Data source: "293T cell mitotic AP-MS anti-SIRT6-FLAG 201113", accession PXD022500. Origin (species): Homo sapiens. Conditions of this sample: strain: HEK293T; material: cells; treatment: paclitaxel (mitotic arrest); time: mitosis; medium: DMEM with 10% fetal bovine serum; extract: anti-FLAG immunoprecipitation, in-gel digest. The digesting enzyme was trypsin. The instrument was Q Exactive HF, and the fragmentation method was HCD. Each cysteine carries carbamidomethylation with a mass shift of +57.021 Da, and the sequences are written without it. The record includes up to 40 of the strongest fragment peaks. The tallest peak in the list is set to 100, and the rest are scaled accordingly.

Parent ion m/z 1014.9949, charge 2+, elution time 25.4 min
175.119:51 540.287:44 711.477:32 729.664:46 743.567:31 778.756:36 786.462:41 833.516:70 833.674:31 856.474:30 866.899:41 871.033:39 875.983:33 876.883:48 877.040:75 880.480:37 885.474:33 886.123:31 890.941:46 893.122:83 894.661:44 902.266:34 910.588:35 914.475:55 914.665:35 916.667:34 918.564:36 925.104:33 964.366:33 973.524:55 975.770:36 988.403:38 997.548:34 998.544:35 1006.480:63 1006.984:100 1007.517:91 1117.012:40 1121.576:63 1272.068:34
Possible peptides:
  CLQEAQEEGNSILPERR (low, 60%)
Neutral mass: 2027.975 Da
Labelled peaks: {"y1": 175.119, "b8": 988.403, "y4-NH3": 540.287, "parent-NH3++": 1006.480, "parent-NH3++ isotope": 1006.984}